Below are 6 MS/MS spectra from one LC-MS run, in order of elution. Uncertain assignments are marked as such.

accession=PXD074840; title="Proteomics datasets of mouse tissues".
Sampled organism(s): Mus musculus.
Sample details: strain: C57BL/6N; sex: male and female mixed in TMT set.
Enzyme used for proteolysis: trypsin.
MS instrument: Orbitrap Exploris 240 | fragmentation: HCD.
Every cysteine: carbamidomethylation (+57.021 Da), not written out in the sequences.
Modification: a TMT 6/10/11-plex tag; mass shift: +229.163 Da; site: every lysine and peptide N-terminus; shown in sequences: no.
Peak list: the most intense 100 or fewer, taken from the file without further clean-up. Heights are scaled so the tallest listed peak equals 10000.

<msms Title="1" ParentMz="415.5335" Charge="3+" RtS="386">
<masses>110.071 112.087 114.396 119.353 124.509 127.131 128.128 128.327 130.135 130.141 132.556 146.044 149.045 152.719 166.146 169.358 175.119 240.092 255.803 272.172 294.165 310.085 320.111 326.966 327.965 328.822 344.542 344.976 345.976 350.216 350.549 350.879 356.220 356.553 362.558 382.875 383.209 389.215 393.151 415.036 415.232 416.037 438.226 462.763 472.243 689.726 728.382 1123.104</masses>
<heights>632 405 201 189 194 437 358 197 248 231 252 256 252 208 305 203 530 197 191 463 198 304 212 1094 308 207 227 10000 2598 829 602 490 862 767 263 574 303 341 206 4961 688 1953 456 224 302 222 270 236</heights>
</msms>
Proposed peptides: no reliable match
Observed mass: 1243.579 Da

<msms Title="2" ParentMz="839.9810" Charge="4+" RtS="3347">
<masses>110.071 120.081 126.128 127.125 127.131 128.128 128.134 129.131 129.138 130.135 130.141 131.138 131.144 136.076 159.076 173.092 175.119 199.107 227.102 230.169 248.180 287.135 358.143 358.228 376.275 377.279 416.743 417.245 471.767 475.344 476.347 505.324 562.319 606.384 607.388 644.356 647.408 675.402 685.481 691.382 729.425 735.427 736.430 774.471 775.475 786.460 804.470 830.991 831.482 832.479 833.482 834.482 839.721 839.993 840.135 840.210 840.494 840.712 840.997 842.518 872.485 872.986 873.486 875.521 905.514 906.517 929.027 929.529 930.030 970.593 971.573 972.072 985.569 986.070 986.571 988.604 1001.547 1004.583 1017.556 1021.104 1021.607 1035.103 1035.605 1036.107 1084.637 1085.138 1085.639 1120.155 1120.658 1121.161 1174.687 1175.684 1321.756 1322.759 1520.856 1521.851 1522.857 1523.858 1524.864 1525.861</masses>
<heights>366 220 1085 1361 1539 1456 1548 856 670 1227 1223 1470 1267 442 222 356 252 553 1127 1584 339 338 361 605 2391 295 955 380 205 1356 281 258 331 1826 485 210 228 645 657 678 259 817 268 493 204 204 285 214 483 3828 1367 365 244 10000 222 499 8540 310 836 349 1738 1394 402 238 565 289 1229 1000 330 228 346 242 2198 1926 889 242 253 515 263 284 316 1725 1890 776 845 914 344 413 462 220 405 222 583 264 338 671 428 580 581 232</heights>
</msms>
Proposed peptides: no peptide assigned
Observed mass: 3355.895 Da

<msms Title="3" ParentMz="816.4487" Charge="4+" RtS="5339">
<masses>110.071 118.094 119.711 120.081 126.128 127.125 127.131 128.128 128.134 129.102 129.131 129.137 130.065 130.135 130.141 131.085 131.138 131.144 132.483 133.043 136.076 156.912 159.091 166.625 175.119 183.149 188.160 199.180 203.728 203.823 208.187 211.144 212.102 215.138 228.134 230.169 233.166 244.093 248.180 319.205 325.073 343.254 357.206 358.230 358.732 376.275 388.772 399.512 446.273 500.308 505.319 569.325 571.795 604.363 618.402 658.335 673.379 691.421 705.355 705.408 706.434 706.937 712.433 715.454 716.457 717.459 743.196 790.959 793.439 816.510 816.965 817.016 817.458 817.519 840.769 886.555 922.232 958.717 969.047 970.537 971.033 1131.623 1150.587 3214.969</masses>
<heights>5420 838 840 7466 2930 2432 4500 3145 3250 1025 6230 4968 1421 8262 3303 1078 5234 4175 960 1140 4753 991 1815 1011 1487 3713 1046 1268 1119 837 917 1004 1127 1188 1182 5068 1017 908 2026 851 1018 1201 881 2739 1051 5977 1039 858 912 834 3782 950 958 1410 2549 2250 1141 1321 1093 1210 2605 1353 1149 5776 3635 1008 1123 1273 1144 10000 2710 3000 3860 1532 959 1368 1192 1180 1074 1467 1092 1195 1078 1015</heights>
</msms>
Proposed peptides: no reliable match
Observed mass: 3261.766 Da

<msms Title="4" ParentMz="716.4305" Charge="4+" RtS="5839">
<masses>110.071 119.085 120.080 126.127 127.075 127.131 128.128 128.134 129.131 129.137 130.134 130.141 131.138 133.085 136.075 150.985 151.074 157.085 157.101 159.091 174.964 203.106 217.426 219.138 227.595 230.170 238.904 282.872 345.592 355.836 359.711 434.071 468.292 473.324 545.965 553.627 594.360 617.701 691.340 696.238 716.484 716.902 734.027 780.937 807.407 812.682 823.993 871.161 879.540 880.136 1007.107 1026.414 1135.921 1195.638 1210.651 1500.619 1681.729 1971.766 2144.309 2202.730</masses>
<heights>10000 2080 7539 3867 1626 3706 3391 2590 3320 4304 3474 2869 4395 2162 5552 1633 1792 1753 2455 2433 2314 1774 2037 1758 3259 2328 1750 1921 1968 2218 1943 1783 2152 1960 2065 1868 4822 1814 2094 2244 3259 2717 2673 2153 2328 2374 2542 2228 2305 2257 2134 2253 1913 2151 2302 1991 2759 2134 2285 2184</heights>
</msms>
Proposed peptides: not identified
Observed mass: 2861.693 Da

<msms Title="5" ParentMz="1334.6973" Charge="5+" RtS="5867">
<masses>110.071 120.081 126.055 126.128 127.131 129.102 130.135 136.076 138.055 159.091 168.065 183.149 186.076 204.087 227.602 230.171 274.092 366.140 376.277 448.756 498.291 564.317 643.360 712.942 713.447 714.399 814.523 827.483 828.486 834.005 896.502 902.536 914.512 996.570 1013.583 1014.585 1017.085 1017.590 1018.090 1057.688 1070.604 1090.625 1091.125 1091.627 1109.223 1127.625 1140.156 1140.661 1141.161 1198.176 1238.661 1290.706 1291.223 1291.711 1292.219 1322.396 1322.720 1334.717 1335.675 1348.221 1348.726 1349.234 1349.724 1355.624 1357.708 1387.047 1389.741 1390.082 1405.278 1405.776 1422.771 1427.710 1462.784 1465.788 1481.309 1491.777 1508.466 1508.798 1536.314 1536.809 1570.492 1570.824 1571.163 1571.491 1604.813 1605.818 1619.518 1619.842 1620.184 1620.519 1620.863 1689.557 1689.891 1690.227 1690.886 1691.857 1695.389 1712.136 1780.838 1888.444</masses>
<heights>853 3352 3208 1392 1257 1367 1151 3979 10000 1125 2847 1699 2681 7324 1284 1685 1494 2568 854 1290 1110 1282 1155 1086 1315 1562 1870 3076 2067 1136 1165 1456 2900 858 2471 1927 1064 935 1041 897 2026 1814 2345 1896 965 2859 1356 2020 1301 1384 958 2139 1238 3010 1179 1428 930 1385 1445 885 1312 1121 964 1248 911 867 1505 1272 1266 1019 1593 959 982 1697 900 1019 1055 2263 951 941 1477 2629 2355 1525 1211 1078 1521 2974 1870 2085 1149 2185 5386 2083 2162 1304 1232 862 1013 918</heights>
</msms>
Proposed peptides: none found
Observed mass: 6668.450 Da

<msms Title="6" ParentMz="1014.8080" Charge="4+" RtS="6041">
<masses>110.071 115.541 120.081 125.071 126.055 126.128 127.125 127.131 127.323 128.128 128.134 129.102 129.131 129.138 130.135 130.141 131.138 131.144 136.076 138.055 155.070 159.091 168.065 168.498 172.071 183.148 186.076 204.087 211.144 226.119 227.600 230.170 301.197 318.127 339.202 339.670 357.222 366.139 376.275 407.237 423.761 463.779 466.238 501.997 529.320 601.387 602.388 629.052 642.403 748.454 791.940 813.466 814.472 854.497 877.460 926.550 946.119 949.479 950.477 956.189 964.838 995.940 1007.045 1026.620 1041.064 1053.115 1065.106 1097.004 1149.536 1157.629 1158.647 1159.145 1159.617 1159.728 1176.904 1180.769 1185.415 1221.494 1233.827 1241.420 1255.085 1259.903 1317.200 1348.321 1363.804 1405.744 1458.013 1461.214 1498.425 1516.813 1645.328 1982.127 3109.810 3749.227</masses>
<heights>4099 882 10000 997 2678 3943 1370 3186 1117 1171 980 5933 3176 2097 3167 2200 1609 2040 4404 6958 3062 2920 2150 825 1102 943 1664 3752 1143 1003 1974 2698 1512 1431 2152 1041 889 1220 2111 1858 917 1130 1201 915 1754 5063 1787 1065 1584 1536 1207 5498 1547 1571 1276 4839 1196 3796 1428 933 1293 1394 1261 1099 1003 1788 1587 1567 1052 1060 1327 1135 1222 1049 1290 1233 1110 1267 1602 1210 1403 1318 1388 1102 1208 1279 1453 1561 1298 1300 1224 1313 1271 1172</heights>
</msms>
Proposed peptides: {"EAVLNGLVATEVWMWFYIGEIIGKRGIVGYDV": 0.60, "something unlisted": 0.40}
Observed mass: 4055.203 Da
Identified fragments: 120.081 (F immonium), 813.466 (b6), 926.550 (b7), 136.076 (Y immonium), 126.128 (tag reporter), 127.131 (tag reporter), 129.131 (tag reporter), 130.135 (tag reporter), 159.091 (W immonium), 230.170 (whole tag), 130.141 (tag reporter), 129.138 (tag reporter), 131.144 (tag reporter), 529.320 (b3), 131.138 (tag reporter), 642.403 (b4), 814.472 (b6 13C), 127.125 (tag reporter), 128.128 (tag reporter), 128.134 (tag reporter)